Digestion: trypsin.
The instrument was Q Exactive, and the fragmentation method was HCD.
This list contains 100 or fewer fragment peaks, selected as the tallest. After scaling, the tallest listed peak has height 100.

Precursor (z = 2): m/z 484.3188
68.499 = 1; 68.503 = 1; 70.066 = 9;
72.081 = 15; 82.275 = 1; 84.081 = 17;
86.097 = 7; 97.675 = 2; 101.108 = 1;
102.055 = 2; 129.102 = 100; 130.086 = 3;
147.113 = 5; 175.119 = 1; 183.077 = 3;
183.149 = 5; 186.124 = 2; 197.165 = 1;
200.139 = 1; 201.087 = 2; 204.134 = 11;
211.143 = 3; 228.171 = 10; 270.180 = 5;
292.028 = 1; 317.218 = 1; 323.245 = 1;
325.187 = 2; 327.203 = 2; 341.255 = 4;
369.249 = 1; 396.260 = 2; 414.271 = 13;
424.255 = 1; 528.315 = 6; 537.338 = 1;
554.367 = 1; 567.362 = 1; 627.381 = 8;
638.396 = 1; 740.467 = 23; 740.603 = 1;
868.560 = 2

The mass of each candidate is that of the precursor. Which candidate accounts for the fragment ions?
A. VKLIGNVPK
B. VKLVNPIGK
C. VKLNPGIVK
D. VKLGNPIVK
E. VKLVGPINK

VKLVNPIGK (B). Matches among the b and y ions: 6 for A, 11 for B, 6 for C, 6 for D and 7 for E.

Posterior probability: 99%
Marked peaks: 70.066 = imm P | 72.081 = imm V | 84.081 = imm K-NH3 | 86.097 = imm L/I | 101.108 = imm K | 129.102 = y1-H2O | 130.086 = y1-NH3 | 147.113 = y1 | 186.124 = y2-H2O | 204.134 = y2 | 211.143 = b2-NH3 | 228.171 = b2 | 317.218 = y3 | 323.245 = b3-H2O | 325.187 = internal NPI | 327.203 = internal LVN | 341.255 = b3 | 396.260 = y4-H2O | 414.271 = y4 | 424.255 = internal LVNP | 528.315 = y5 | 537.338 = b5-NH3 | 554.367 = b5 | 627.381 = y6 | 740.467 = y7 | 868.560 = y8